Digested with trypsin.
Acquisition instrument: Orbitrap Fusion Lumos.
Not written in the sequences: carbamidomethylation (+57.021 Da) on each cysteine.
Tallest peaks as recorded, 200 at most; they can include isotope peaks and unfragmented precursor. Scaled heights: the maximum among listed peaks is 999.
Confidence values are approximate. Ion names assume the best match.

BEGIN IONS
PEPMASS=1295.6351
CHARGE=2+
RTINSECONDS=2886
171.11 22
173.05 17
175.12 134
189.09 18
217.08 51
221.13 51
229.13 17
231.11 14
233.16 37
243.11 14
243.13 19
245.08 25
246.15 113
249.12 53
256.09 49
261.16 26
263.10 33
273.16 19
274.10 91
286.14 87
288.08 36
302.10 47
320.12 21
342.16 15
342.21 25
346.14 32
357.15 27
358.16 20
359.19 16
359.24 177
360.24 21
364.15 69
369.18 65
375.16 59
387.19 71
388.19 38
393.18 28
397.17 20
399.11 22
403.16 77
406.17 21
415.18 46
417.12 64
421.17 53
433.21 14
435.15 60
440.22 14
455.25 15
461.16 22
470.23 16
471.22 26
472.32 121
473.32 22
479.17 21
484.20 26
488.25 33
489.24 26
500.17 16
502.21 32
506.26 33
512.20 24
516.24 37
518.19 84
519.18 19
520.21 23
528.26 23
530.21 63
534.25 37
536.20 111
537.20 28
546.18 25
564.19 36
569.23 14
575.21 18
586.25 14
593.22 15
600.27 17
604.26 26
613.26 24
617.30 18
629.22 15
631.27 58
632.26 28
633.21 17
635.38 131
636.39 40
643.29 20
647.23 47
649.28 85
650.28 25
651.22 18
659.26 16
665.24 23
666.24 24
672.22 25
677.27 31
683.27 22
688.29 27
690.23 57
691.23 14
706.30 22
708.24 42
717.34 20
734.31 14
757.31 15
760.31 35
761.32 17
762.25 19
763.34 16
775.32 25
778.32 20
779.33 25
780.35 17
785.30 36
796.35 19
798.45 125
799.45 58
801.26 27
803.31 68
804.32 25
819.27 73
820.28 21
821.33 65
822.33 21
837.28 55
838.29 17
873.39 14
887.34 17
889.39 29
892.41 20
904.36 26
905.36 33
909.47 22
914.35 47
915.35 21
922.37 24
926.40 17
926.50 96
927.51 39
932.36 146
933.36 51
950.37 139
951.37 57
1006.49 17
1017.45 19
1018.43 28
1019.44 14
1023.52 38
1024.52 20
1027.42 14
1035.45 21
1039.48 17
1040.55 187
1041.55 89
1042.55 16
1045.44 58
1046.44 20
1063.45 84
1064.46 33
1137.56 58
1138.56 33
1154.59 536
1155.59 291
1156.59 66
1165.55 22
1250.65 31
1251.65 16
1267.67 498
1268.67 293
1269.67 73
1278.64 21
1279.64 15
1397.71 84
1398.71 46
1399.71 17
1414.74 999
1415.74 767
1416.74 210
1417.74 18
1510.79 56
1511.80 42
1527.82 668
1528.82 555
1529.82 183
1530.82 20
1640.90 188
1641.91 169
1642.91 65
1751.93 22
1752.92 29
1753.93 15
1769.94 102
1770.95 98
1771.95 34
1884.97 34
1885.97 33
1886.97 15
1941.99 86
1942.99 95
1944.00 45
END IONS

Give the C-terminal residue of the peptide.
Arginine (R)

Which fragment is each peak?
175.12 = y1 +R, 246.15 = y2 +A, 359.24 = y3 +L, 472.32 = y4 +I, 635.38 = y5 +Y, 798.45 = y6 +Y, 926.50 = y7 +Q, 1040.55 = y8 +N, 1154.59 = y9 +N, 1267.67 = y10 +L, 1414.74 = y11 +F, 1527.82 = y12 +I, 1640.90 = y13 +I, 1769.94 = y14 +E, 1884.97 = y15 +D, 1941.99 = y16 +G, 171.11 = b2 +IG, 286.14 = b3 +D, 387.19 = b4 +T, 534.25 = b5 +F, 649.28 = b6 +D, 706.30 = b7 +G, 821.33 = b8 +D, 950.37 = b9 +E, 1063.45 = b10 +I, 229.13 = y2-NH3, 342.21 = y3-NH3, 909.47 = y7-NH3, 1023.52 = y8-NH3, 1137.56 = y9-NH3, 1250.65 = y10-NH3, 1397.71 = y11-NH3, 1510.79 = y12-NH3, 1751.93 = y14-H2O, 1752.92 = y14-NH3, 369.18 = b4-H2O, 516.24 = b5-H2O, 631.27 = b6-H2O, 688.29 = b7-H2O, 803.31 = b8-H2O, 932.36 = b9-H2O, 1045.44 = b10-H2O, 359.19 = a4, 506.26 = a5, 922.37 = a9, 1035.45 = a10, 173.05 = int(GD), 189.09 = int(DT-CO), 217.08 = int(DT), 221.13 = int(TF-CO), 231.11 = int(TF-H2O), 233.16 = int(IF-CO), 243.11 = int(NQ), 243.13 = int(EI), 245.08 = int(DE), 249.12 = int(TF), 256.09 = int(GDT-H2O), 261.16 = int(IF), 263.10 = int(FD), 274.10 = int(GDT), 288.08 = int(DGD), 302.10 = int(GDE), 320.12 = int(FDG), 346.14 = int(DTF-H2O), 357.15 = int(NNQ), 358.16 = int(DEI), 364.15 = int(DTF), 406.17 = int(NQY), 415.18 = int(GDEI), 417.12 = int(DGDE), 421.17 = int(GDTF), 435.15 = int(FDGD), 440.22 = int(YYI), 470.23 = int(LNNQ), 479.17 = int(DTFD), 520.21 = int(NNQY), 360.24 = y3 13C, 388.19 = b4 13C, 473.32 = y4 13C, 636.39 = y5 13C, 650.28 = b6 13C, 799.45 = y6 13C, 804.32 = b8-H2O 13C, 822.33 = b8 13C, 927.51 = y7 13C, 933.36 = b9-H2O 13C, 951.37 = b9 13C, 1024.52 = y8-NH3 13C, 1041.55 = y8 13C, 1042.55 = y8 13C2, 1046.44 = b10-H2O 13C, 1064.46 = b10 13C, 1138.56 = y9-NH3 13C, 1155.59 = y9 13C, 1156.59 = y9 13C2, 1251.65 = y10-NH3 13C, 1268.67 = y10 13C, 1269.67 = y10 13C2, 1398.71 = y11-NH3 13C, 1399.71 = y11-NH3 13C2, 1415.74 = y11 13C, 1416.74 = y11 13C2, 1417.74 = y11 13C3, 1511.80 = y12-NH3 13C, 1528.82 = y12 13C, 1529.82 = y12 13C2, 1530.82 = y12 13C3, 1641.91 = y13 13C, 1642.91 = y13 13C2, 1753.93 = y14-NH3 13C, 1770.95 = y14 13C, 1771.95 = y14 13C2, 1885.97 = y15 13C, 1886.97 = y15 13C2, 1942.99 = y16 13C, 1944.00 = y16 13C2

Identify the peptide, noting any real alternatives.
#1 IGDTFDGDEIIFLNNQYYILAR 99%

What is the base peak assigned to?
The peak at m/z 1414.74 comes from y11, that is, the last 11 residues (FLNNQYYILAR), charge 1+.

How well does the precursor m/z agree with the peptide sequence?
Error -7.5 ppm vs. calculated m/z 1295.6448.

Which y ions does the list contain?
y1, y2, y3, y4, y5, y6, y7, y8, y9, y10, y11, y12, y13, y14, y15 and y16.